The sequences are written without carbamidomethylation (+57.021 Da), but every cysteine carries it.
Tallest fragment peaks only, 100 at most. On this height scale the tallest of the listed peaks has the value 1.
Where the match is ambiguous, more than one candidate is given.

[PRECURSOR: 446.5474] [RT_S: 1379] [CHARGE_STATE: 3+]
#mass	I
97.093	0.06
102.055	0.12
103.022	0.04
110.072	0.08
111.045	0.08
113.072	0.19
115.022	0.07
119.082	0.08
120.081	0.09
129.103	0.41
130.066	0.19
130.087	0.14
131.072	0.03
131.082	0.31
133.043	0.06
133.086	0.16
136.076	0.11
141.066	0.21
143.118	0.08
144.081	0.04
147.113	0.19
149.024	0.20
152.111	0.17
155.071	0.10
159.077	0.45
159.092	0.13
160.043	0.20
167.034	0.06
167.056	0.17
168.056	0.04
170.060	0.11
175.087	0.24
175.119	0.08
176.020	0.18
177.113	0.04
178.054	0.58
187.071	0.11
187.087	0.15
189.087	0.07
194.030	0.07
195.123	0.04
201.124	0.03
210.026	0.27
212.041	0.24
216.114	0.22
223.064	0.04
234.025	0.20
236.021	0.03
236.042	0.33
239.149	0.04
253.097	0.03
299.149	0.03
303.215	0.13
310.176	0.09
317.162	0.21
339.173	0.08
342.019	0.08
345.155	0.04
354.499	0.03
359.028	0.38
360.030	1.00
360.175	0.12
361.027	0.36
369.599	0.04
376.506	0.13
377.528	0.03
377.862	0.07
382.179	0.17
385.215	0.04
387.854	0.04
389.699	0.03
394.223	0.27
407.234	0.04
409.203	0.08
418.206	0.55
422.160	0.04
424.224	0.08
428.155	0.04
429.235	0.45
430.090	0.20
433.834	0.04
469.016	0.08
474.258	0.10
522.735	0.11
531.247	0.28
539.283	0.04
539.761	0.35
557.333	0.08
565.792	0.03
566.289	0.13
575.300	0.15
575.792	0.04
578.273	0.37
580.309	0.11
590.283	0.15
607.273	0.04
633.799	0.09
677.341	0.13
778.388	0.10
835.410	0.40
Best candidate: no confident match

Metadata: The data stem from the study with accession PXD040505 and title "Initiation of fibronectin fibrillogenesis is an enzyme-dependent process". The sample material stems from Homo sapiens. The digestion used trypsin. Dissociation method: HCD.